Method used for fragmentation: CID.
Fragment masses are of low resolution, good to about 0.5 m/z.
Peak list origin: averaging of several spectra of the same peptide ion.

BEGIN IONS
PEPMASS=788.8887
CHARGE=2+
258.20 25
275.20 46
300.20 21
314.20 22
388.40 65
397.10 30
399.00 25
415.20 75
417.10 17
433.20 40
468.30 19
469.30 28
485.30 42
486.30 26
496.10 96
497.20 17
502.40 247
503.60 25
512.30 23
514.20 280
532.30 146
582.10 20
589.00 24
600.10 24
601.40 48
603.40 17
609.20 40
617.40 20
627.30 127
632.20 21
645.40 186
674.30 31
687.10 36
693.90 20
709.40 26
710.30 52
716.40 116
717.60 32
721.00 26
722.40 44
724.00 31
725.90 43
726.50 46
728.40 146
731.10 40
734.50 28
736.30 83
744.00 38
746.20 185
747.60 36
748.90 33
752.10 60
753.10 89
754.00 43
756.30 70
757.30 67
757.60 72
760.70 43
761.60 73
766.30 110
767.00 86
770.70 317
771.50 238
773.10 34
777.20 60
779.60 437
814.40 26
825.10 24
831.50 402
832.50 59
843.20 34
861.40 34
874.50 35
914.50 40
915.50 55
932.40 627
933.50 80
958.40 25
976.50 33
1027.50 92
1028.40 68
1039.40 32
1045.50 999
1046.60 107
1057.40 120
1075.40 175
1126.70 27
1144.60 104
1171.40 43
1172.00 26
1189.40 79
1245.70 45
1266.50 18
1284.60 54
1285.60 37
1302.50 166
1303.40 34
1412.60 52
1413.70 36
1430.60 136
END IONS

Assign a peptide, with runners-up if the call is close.
DSETVLTDDVNLQK, probability 99%

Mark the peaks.
258.20 (y2-NH3) | 275.20 (y2) | 314.20 (b3-H2O) | 388.40 (y3) | 415.20 (b4-H2O) | 433.20 (b4) | 485.30 (y4-NH3) | 502.40 (y4) | 514.20 (b5-H2O) | 532.30 (b5) | 601.40 (y5) | 617.40 (a6) | 627.30 (b6-H2O) | 645.40 (b6) | 716.40 (y6) | 717.60 (y6 iso1) | 728.40 (b7-H2O) | 746.20 (b7) | 779.60 (p-H2O²⁺) | 814.40 (y7-NH3) | 831.50 (y7) | 832.50 (y7 iso1) | 861.40 (b8) | 914.50 (y8-H2O) | 915.50 (y8-NH3) | 932.40 (y8) | 933.50 (y8 iso1) | 958.40 (b9-H2O) | 976.50 (b9) | 1027.50 (y9-H2O) | 1045.50 (y9) | 1046.60 (y9 iso1) | 1057.40 (b10-H2O) | 1075.40 (b10) | 1144.60 (y10) | 1171.40 (b11-H2O) | 1189.40 (b11) | 1245.70 (y11) | 1284.60 (b12-H2O) | 1302.50 (b12) | 1303.40 (b12 iso1) | 1412.60 (b13-H2O) | 1430.60 (b13)

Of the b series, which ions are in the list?
b4, b5, b6, b7, b8, b9, b10, b11, b12 and b13.

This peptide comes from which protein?
Protein transport protein sec23-2 (sec232, O94672), residues 740 to 753.

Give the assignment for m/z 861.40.
It is b8 at m/z 861.40: the first 8 residues (DSETVLTD), charge 1+.

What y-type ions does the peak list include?
y2, y3, y4, y5, y6, y7, y8, y9, y10 and y11.